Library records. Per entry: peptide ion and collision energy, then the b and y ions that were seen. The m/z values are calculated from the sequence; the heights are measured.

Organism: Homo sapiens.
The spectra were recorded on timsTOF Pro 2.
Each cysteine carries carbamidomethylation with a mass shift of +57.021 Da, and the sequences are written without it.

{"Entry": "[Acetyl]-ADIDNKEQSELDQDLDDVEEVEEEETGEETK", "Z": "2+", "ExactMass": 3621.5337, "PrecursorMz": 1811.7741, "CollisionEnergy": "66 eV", "ms2": [[342.166, 999, "b3+"], [377.203, 171, "y3+"], [664.315, 814, "y6+"], [793.357, 328, "y7+"], [1043.464, 157, "b9+"], [1172.507, 671, "b10+"], [1180.485, 828, "y10+"], [1285.591, 328, "b11+"], [1537.639, 357, "y13+"], [1636.707, 400, "y14+"], [1643.703, 357, "b14+"], [1751.734, 357, "y15+"], [1866.761, 300, "y16+"], [1986.841, 699, "b17+"]]}

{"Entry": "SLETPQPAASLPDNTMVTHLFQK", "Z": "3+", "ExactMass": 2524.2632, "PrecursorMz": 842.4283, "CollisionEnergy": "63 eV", "ms2": [[201.123, 855, "b2+"], [422.240, 666, "y3+"], [431.214, 511, "b4+"], [535.324, 777, "y4+"], [672.383, 533, "y5+"], [715.858, 522, "y12++"], [773.430, 566, "y6+"], [872.499, 400, "y7+"], [935.480, 566, "y17++"], [1048.036, 999, "y19++"], [1104.587, 322, "y9+"], [1430.710, 255, "y12+"], [1630.826, 366, "y14+"]]}

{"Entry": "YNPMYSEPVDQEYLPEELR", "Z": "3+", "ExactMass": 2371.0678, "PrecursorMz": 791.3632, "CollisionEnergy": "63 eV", "ms2": [[278.114, 599, "b2+"], [288.203, 386, "y2+"], [322.174, 730, "y5++"], [375.166, 317, "b3+"], [417.246, 227, "y3+"], [506.207, 593, "b4+"], [643.341, 627, "y5+"], [744.372, 427, "y12++"], [756.302, 282, "b6+"], [756.425, 358, "y6+"], [885.345, 200, "b7+"], [919.488, 999, "y7+"], [1048.531, 62, "y8+"], [1176.589, 420, "y9+"], [1291.616, 207, "y10+"], [1487.738, 317, "y12+"]]}

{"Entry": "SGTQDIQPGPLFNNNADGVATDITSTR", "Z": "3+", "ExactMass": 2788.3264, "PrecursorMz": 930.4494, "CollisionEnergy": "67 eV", "ms2": [[374.167, 133, "b4+"], [489.194, 613, "b5+"], [577.330, 693, "y5+"], [602.278, 493, "b6+"], [692.357, 999, "y6+"], [730.337, 413, "b7+"], [793.405, 639, "y7+"], [864.442, 146, "y8+"], [884.411, 386, "b9+"], [981.979, 932, "y19++"], [1020.532, 653, "y10+"], [1030.506, 826, "y20++"], [1135.559, 426, "y11+"], [1208.591, 293, "y23++"], [1355.659, 759, "b13+"]]}

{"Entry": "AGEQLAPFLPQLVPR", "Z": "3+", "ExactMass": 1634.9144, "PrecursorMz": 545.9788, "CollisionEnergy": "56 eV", "ms2": [[175.119, 874, "y1+"], [258.108, 885, "b3+"], [272.172, 999, "y2+"], [355.221, 795, "y6++"], [371.240, 534, "y3+"], [484.324, 238, "y4+"], [570.288, 102, "b6+"], [612.383, 942, "y5+"], [667.341, 454, "b7+"], [709.436, 726, "y6+"], [822.520, 783, "y7+"], [1066.641, 227, "y9+"]]}

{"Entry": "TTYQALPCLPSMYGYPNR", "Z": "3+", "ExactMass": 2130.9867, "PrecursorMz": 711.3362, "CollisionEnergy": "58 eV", "ms2": [[175.119, 678, "y1+"], [366.166, 419, "b3+"], [386.215, 901, "y3+"], [494.221, 468, "y8++"], [494.225, 377, "b4+"], [542.748, 524, "y9++"], [549.278, 510, "y4+"], [565.262, 664, "b5+"], [599.290, 468, "y10++"], [606.299, 999, "y5+"], [678.346, 957, "b6+"], [727.831, 440, "y12++"], [769.363, 713, "y6+"], [775.398, 224, "b7+"], [900.403, 552, "y7+"], [935.429, 328, "b8+"], [987.435, 664, "y8+"], [1048.513, 63, "b9+"], [1084.488, 692, "y9+"], [1145.566, 419, "b10+"], [1197.572, 203, "y10+"], [1357.603, 140, "y11+"], [1454.656, 133, "y12+"]]}

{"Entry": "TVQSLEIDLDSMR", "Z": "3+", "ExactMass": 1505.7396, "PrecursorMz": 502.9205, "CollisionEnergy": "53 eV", "ms2": [[175.119, 239, "y1+"], [201.123, 417, "b2+"], [306.159, 188, "y2+"], [329.182, 446, "b3+"], [393.191, 658, "y3+"], [416.214, 102, "b4+"], [508.218, 653, "y4+"], [546.274, 80, "y9++"], [621.302, 999, "y5+"], [658.341, 134, "b6+"], [736.329, 497, "y6+"], [849.413, 224, "y7+"], [978.456, 119, "y8+"], [1091.540, 102, "y9+"]]}

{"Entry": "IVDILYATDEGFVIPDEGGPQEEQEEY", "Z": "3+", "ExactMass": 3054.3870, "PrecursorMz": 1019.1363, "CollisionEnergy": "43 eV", "ms2": [[182.081, 999, "y1+"], [213.160, 366, "b2+"], [311.124, 424, "y2+"], [328.187, 330, "b3+"], [440.166, 281, "y3+"], [441.271, 419, "b4+"], [554.355, 339, "b5+"], [568.225, 116, "y4+"], [717.418, 330, "b6+"], [788.455, 259, "b7+"], [889.503, 263, "b8+"], [1004.530, 170, "b9+"], [1051.422, 49, "y8+"], [1108.443, 49, "y9+"], [1165.464, 370, "y10+"], [1190.594, 174, "b11+"], [1294.507, 134, "y11+"], [1506.587, 178, "y13+"], [1619.671, 98, "y14+"]]}

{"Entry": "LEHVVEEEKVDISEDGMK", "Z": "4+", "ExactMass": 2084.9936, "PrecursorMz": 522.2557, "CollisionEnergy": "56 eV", "ms2": [[240.134, 406, "b4++"], [243.134, 406, "b2+"], [278.153, 451, "y2+"], [335.175, 198, "y3+"], [380.193, 999, "b3+"], [390.184, 282, "y7++"], [450.202, 305, "y4+"], [479.261, 412, "b4+"], [561.279, 56, "y10++"], [578.330, 271, "b5+"], [579.244, 350, "y5+"], [666.276, 265, "y6+"], [779.360, 418, "y7+"], [894.387, 372, "y8+"], [965.457, 423, "b8+"], [1250.593, 51, "y11+"]]}